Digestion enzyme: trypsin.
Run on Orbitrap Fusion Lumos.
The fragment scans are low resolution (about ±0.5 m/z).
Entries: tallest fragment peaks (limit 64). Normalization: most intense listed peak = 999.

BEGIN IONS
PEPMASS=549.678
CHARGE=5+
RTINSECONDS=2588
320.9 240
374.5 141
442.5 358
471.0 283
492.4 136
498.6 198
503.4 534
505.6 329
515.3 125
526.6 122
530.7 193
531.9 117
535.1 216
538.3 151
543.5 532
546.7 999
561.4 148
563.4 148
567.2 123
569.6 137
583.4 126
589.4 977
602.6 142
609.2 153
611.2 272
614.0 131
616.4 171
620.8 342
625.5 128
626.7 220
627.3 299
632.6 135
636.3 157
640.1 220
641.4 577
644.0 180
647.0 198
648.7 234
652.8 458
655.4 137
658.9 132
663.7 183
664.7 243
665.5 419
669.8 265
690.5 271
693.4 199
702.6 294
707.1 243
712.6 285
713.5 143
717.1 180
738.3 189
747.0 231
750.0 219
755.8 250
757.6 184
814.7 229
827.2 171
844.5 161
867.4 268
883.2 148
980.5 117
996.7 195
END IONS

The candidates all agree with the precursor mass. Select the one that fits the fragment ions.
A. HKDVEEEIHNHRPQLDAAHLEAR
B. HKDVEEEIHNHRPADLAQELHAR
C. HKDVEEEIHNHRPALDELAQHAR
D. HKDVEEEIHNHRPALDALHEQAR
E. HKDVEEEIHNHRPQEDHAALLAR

D, sequence HKDVEEEIHNHRPALDALHEQAR.

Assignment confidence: 99%
Peak assignments: {"503.4": "y4", "505.6": "y13³⁺", "543.5": "y14³⁺", "589.4": "y15³⁺", "609.2": "b5", "616.4": "b10²⁺", "641.4": "b16³⁺", "738.3": "b6", "757.6": "y13²⁺", "814.7": "y14²⁺", "867.4": "b7", "883.2": "y15²⁺", "980.5": "b8", "996.7": "b17²⁺"}